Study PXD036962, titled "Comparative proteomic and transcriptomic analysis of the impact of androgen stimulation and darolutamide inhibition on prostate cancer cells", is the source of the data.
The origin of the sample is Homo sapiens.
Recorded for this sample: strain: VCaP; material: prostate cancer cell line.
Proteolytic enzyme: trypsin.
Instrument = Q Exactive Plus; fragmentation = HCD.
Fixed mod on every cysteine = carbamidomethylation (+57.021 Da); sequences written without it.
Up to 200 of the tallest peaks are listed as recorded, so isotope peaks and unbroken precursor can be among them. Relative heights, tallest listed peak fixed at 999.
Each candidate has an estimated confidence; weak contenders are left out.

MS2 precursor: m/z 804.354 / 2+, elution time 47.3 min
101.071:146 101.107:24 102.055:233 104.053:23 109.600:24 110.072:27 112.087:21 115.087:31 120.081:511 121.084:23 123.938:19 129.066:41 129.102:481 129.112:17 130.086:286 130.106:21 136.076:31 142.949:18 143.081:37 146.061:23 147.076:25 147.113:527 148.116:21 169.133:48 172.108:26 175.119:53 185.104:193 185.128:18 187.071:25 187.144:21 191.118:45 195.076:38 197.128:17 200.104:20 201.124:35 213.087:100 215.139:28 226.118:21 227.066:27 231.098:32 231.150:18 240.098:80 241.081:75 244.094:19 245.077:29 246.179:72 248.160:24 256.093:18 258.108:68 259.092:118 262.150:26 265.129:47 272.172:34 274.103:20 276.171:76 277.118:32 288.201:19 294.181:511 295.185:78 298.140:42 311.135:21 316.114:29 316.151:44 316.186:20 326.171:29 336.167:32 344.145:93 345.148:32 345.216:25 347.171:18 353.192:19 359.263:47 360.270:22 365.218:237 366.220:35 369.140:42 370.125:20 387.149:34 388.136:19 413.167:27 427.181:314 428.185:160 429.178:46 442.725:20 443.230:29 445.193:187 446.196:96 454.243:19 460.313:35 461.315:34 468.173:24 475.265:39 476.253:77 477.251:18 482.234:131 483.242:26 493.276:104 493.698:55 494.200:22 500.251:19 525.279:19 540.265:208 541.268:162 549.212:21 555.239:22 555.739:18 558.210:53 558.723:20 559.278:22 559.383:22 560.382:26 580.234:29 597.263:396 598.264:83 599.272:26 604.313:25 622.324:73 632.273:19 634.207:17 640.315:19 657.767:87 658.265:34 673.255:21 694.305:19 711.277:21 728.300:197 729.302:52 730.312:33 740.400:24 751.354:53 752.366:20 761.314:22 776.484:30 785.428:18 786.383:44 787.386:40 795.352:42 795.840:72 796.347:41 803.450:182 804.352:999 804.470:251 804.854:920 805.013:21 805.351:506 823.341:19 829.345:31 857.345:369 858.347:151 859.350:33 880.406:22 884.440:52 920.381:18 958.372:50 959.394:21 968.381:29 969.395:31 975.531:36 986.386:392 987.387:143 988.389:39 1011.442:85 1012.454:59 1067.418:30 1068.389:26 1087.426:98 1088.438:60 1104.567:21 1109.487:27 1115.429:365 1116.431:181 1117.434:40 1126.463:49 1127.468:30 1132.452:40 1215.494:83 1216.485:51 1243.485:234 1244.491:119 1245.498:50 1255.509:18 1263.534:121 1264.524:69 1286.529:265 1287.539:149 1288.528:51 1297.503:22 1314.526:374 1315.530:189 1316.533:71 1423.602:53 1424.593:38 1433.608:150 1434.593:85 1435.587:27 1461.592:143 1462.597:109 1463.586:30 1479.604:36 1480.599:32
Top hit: [Formyl]-RPAEDMEEEQAFK
Conf.: 90%
Mods: formylation on the N-terminus
Molecular formula: C67H102N18O26S
Theoretical neutral mass: 1606.6933 Da
Matched intensity: 72%
Bonds covered: 11 of 12
Observed mass: 1606.693 Da
Order not shown by the fragments: P2-A3
Interpreted peaks: y1+ 147.113; y2+ 294.181; y3+ 365.218; y4+ 493.276; y5+ 622.324; y6+ 751.354; y7+ 880.406; y8+ 1011.442; y9+ 1126.463; y10+ 1255.509; y12+ 1423.602; b1+ 185.104; b3+ 353.192; b4+ 482.234; b5+ 597.263; b6+ 728.300; b7+ 857.345; b7++ 429.178; b8+ 986.386; b8++ 493.698; b9+ 1115.429; b10+ 1243.485; b11+ 1314.526; b11++ 657.767; b12+ 1461.592; y1-H2O+ 129.102; y1-NH3+ 130.086; y2-H2O+ 276.171; y4-H2O+ 475.265; y4-NH3+ 476.253; y5-H2O+ 604.313; b2-NH3+ 265.129; b3-NH3+ 336.167; b5-NH3+ 580.234; b6-NH3+ 711.277; b8-H2O+ 968.381; b9-H2O++ 549.212; b11-NH3+ 1297.503; a4+ 454.243; a7+ 829.345; a10+ 1215.494; a11+ 1286.529; parent-H2O++ 795.352; parent-NH3++ 795.840; parent++ 804.352; QA-CO internal 172.108; QA internal 200.104; ED-H2O internal 227.066; EE-CO internal 231.098; EQ-H2O internal 240.098; EE-H2O internal 241.081; ED internal 245.077; EQ internal 258.108; EE internal 259.092; PAE internal 298.140; AED internal 316.114; QAF internal 347.171; EEQ-H2O internal 369.140; EEE-H2O internal 370.125; EEQ internal 387.149; EEE internal 388.136; PAED internal 413.167; imm. Q 101.071; imm. K 101.107; imm. E 102.055; imm. M 104.053; imm. R-NH3 112.087; imm. F 120.081; imm. R 129.112; imm. F isotope 121.084; y1-H2O+ isotope 130.106; y1+ isotope 148.116; y2+ isotope 295.185; y3+ isotope 366.220; b4+ isotope 483.242; b8++ isotope 494.200; b5+ isotope 598.264; b5+ 2nd isotope 599.272; b11++ isotope 658.265; b6+ isotope 729.302; b6+ 2nd isotope 730.312; parent-NH3++ isotope 796.347; parent++ isotope 804.854; parent++ 2nd isotope 805.351; b7+ isotope 858.347; b7+ 2nd isotope 859.350; b8+ isotope 987.387; b8+ 2nd isotope 988.389; b9+ isotope 1116.431; b9+ 2nd isotope 1117.434; y9+ isotope 1127.468; b10+ isotope 1244.491; b10+ 2nd isotope 1245.498; a11+ isotope 1287.539; b11+ isotope 1315.530; b11+ 2nd isotope 1316.533; y12+ isotope 1424.593; b12+ isotope 1462.597